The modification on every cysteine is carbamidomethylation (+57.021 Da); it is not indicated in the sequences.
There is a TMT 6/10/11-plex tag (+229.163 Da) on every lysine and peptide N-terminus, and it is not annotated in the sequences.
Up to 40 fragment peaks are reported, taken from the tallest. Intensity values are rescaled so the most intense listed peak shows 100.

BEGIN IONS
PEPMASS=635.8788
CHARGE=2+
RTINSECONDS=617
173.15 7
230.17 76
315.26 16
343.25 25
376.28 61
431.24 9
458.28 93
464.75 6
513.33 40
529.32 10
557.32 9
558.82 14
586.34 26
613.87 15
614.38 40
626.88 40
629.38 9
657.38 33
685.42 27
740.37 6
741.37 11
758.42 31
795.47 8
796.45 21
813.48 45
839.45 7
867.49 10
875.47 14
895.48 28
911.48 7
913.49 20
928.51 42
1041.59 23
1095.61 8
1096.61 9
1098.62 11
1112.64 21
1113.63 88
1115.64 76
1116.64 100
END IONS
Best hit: LDQATHK (99%)
Modified residues: only the fixed ones; Calculated monoisotopic mass: 1269.7447 Da; Mass error: -1.3 ppm; Backbone bonds with an ion: 6 of 6; Observed mass: 1269.743 Da
Identified fragments:
b2: 458.28
tag ion: 230.17
y1: 376.28
y5: 813.48
y6: 928.51
y3: 614.38
p-H2O^2+: 626.88
y2: 513.33
b4: 657.38
b5: 758.42
b6: 895.48
y4: 685.42
b3: 586.34
b1: 343.25
y5-NH3: 796.45
a1: 315.26
a6: 867.49
a4: 629.38
y5-H2O: 795.47
y6-NH3: 911.48
y6^2+: 464.75

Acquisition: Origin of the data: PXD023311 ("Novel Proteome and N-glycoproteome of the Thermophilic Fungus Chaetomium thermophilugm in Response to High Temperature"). Derived from Thermochaetoides thermophila. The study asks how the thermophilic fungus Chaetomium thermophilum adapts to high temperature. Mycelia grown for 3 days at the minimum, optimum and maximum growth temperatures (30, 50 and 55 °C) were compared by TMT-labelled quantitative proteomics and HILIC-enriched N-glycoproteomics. The sample: strain: CGMCC 3.17990; material: mycelium; medium: CCM medium; time: 3 days growth; temperature: 30, 50 and 55 °C mixed in one TMT set; fraction: 3. The enzyme used for digestion was trypsin. Instrument: Q Exactive Plus (fragmentation by HCD).